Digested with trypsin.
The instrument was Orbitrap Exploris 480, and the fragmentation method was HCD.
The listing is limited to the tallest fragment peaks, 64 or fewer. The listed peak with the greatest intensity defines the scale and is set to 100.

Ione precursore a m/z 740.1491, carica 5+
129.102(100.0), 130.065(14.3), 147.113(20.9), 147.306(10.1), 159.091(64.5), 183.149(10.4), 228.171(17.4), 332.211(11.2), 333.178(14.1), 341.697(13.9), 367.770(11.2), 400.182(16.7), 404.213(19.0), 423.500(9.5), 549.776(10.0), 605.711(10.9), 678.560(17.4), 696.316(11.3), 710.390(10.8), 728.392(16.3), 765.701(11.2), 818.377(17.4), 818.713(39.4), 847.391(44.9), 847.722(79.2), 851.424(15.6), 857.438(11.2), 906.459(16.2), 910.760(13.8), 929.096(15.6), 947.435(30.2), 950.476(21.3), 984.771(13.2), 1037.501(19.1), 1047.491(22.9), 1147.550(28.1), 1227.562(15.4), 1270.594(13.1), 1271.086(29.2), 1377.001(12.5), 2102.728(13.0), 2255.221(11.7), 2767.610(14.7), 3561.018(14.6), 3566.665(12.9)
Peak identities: 147.113 -> y1 | 333.178 -> y3 | 404.213 -> y4 | 696.316 -> y6 | 906.459 -> y8 | 1037.501 -> y9 | 818.377 -> y20^3+ | 1270.594 -> y21^2+ | 847.391 -> y21^3+ | 947.435 -> y24^3+ | 228.171 -> b2 | 728.392 -> b7 | 857.438 -> b8 | 129.102 -> y1-H2O | 710.390 -> b7-H2O | 1227.562 -> b12-NH3 | 400.182 -> int(PTSN) | 159.091 -> imm(W) | 818.713 -> y20^3+ M+1 | 847.722 -> y21^3+ M+1 | 1271.086 -> y21^2+ M+1
Proposed peptides: {"KVPTSNTEGGWSC[Carbamidomethyl]SLAEYIRH[Carbamidomethyl]NDMPIYEAADK": 0.25, "KVPTSNTEGGWSC[Carbamidomethyl]SLAE[Carbamidomethyl]YIRHNDMPIYEAADK": 0.10, "other": 0.65}
Localization is not certain.